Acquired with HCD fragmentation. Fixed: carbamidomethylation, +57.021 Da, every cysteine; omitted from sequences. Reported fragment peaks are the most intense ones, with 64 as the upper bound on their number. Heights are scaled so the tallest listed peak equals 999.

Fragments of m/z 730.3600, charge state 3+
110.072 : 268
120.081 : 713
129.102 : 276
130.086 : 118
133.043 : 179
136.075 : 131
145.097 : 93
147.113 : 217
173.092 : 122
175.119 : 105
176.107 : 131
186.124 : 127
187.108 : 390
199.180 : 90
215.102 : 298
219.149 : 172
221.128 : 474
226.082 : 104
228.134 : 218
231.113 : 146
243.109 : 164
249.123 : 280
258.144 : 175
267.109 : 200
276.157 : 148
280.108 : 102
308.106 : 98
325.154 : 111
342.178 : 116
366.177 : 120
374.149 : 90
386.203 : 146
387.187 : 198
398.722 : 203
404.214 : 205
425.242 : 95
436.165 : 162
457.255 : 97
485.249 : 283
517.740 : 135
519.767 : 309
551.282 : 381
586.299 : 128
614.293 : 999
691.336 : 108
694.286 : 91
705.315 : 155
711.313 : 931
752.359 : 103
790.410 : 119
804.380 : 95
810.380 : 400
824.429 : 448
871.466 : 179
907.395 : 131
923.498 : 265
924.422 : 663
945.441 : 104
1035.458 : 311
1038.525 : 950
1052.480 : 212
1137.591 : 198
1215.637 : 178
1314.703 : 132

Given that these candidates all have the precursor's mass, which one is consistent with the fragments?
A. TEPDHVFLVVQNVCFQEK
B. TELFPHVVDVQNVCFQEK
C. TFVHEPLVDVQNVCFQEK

Candidate C: TFVHEPLVDVQNVCFQEK. b and y ions that find a matching peak: 11 for A, 13 for B and 16 for C.

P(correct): 99%
Peaks accounted for: 110.072 imm. H; 120.081 imm. F; 129.102 y_1-H2O; 130.086 y_1-NH3; 133.043 imm. C(cam); 147.113 y_1; 187.108 int(VD-CO); 215.102 int(VD); 221.128 a_2; 228.134 int(VQ); 231.113 b_2-H2O; 243.109 int(QN); 249.123 b_2; 258.144 y_2-H2O; 267.109 int(HE); 276.157 y_2; 308.106 int(CF); 342.178 int(VQN); 366.177 int(VHE); 374.149 int(NVC); 386.203 y_3-H2O; 387.187 y_3-NH3; 404.214 y_3; 425.242 int(PLVD); 436.165 int(CFQ); 457.255 a_4; 485.249 b_4; 517.740 y_8-H2O(2+); 519.767 b_9(2+); 551.282 y_4; 586.299 a_5; 614.293 b_5; 694.286 y_5-NH3; 711.313 y_5; 810.380 y_6; 824.429 b_7; 907.395 y_7-NH3; 923.498 b_8; 924.422 y_7; 1035.458 y_8-NH3; 1038.525 b_9; 1052.480 y_8; 1137.591 b_10